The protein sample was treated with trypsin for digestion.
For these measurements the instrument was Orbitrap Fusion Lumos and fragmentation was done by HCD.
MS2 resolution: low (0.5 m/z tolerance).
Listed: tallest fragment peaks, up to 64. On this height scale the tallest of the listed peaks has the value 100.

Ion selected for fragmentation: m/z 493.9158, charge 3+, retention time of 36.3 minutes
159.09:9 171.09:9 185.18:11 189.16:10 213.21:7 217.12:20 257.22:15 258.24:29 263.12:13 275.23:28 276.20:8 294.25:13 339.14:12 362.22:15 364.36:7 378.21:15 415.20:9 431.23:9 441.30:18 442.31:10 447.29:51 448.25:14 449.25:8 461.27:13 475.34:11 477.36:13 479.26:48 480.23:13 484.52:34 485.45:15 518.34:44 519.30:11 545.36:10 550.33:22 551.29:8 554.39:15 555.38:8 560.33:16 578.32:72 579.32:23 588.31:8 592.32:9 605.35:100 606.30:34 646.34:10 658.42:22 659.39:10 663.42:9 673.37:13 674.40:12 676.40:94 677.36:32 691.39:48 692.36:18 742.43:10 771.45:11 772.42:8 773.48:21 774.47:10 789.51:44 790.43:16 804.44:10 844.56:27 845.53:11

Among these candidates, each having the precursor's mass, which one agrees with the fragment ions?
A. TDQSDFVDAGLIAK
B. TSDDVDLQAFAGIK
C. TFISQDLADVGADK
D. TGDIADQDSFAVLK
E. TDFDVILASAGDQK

The answer is E. Totals of matched b and y ions: 1 for A, 5 for B, 3 for C, 1 for D and 13 for E.

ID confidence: high, 99%
Identified fragments: a2 at 189.16 | b2 at 217.12 | y2-H2O at 257.22 | y2-NH3 at 258.24 | y2 at 275.23 | b3 at 364.36 | y4 at 447.29 | y4 isotope at 448.25 | b4-H2O at 461.27 | b4 at 479.26 | b4 isotope at 480.23 | y5 at 518.34 | y5 isotope at 519.30 | b5-H2O at 560.33 | b5 at 578.32 | b5 isotope at 579.32 | y6-NH3 at 588.31 | y6 at 605.35 | y6 isotope at 606.30 | b13-H2O 2+ or y7-H2O at 658.42 | a6 at 663.42 | b6-H2O at 673.37 | y7 at 676.40 | y7 isotope at 677.36 | b6 at 691.39 | b6 isotope at 692.36 | y8 at 789.51 | y8 isotope at 790.43 | b7 at 804.44